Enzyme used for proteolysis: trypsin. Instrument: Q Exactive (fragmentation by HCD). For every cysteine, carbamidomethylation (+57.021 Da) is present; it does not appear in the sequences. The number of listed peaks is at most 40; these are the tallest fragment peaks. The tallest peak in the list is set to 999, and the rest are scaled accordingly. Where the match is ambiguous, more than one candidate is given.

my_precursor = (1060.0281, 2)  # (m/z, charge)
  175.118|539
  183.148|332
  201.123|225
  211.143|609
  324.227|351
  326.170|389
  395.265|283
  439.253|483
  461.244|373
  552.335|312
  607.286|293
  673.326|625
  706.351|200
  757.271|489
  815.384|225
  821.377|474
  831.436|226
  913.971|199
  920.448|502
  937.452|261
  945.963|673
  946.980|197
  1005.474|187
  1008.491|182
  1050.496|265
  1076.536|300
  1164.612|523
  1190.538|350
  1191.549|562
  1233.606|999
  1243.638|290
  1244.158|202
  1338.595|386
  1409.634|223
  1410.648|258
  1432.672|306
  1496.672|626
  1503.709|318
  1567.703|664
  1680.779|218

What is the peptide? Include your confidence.
DIPIIASAM(ox)DGVVDVDM(ox)AVR (confidence 90%)

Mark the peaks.
175.118 y1, 183.148 IP-CO internal, 201.123 a2, 211.143 IP internal, 324.227 IPI internal, 326.170 b3, 395.265 PIIA internal, 439.253 b4, 552.335 b5, 607.286 y5, 706.351 y6, 821.377 y7, 913.971 y18-CH4SO++, 920.448 y8, 937.452 y18-NH3++, 945.963 y18++, 1076.536 y10, 1338.595 y12, 1409.634 y13, 1410.648 y13 13C, 1432.672 y14-CH4SO, 1496.672 y14, 1503.709 y15-CH4SO, 1567.703 y15, 1680.779 y16

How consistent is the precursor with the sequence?
Calc. m/z 1060.0241, error +3.8 ppm.